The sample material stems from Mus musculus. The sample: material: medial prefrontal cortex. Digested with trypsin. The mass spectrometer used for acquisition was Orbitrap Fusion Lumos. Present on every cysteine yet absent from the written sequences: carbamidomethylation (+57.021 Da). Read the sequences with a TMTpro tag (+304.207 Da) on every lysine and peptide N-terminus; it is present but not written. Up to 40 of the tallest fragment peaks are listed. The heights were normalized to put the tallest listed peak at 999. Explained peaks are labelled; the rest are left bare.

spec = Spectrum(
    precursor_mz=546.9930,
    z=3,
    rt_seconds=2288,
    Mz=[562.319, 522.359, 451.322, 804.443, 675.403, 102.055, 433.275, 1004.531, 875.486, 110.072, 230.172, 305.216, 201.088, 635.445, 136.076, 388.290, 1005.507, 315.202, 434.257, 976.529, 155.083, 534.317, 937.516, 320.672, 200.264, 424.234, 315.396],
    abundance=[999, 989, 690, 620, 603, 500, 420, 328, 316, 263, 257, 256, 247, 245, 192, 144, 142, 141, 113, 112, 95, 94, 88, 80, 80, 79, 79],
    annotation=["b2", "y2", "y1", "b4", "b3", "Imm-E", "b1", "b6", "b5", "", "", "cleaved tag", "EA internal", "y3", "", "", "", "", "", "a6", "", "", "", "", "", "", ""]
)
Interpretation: QELEAELAK (confidence 99%)
Molecular formula: C60[13C]14H125N13[15N]4O23
Mass error: +5.3 ppm
Explained intensity: 77%
Backbone bonds with an ion: 8 of 8
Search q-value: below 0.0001
Source protein: Plectin (Plec, Q9QXS1)
Position in protein: 1896-1904
Neutral mass: 1637.957 Da